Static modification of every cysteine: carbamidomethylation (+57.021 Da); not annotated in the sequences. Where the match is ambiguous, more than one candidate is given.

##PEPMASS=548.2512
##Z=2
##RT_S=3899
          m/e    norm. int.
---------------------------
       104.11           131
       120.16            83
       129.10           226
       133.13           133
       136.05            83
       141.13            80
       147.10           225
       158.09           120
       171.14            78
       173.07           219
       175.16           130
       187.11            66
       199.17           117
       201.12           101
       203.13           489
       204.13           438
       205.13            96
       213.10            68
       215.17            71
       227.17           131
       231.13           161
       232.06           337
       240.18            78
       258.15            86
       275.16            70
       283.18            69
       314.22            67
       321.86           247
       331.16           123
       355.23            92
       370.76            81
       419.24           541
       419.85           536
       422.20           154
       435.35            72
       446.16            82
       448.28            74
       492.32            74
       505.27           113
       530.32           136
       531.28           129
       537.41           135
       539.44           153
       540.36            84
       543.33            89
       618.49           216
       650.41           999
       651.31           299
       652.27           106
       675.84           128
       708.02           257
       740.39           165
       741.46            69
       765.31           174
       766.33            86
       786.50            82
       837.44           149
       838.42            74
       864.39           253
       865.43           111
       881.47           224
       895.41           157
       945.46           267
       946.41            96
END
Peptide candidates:
* CAVDPMFQK | 0.99
PTMs: only the fixed ones
Elemental formula: C47H74N12O14S2
Share of listed intensity explained: 34%
Backbone bonds with an ion: 7 of 8
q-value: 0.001
Source protein: Condensin complex subunit 2 (Ncaph, Q8C156)
Organism: Mus musculus
Order not shown by the fragments: C1-A2
Matched peaks: {"104.11": "immonium M", "120.16": "immonium F", "129.10": "y1-H2O", "147.10": "y1", "232.06": "b2", "258.15": "y2-NH3", "275.16": "y2", "331.16": "b3", "422.20": "y3", "446.16": "b4", "539.44": "precursor-H2O++", "543.33": "b5", "650.41": "y5", "651.31": "y5 iso1", "765.31": "y6", "766.33": "y6 iso1", "864.39": "y7", "865.43": "y7 iso1"}

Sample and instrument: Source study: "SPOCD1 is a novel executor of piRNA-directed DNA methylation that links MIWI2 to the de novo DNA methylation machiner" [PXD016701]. organism=Mus musculus. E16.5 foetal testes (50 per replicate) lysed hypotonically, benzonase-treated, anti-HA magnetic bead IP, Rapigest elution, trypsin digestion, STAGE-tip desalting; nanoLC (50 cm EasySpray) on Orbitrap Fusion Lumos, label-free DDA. Sample conditions: material: foetal testis; time: embryonic day 16.5; genotype: wild type; treatment: benzonase; extract: anti-HA immunoprecipitation. The proteins were cleaved with trypsin. Mass spectrometer Orbitrap Fusion Lumos, fragmentation HCD. Fragment masses are of low resolution, good to about 0.5 m/z.